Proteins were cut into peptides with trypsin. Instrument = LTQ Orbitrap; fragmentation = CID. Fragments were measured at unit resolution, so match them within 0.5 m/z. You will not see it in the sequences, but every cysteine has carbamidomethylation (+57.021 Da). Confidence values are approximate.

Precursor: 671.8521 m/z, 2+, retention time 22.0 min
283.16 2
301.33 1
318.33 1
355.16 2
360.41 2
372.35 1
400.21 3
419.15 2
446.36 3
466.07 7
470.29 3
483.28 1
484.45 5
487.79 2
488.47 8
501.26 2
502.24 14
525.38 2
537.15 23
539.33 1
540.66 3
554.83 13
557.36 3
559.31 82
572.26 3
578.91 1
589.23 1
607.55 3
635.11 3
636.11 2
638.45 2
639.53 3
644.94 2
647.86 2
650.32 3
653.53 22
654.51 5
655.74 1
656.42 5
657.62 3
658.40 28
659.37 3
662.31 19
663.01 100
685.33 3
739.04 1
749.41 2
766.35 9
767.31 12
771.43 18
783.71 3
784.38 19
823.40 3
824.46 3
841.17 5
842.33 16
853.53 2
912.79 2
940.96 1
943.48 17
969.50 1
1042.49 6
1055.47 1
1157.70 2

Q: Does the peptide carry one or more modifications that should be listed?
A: No, nothing to report.

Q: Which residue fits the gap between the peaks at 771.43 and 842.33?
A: The gap amounts to 70.90; the matching residue is alanine (A) at residue mass 71.04.

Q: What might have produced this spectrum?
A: QGDVTALVGPSGGGK (99%)

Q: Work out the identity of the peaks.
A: y6 = 502.24, y7 = 559.31, y8 = 658.40, y9 = 771.43, y10 = 842.33, y11 = 943.48, y12 = 1042.49, b4 = 400.21, b5 = 501.26, b6 = 572.26, b7 = 685.33, b8 = 784.38, b8-H2O = 766.35, b8-NH3 = 767.31, b9-H2O = 823.40, prec-H2O^2 = 663.01, y8 M+1 = 659.37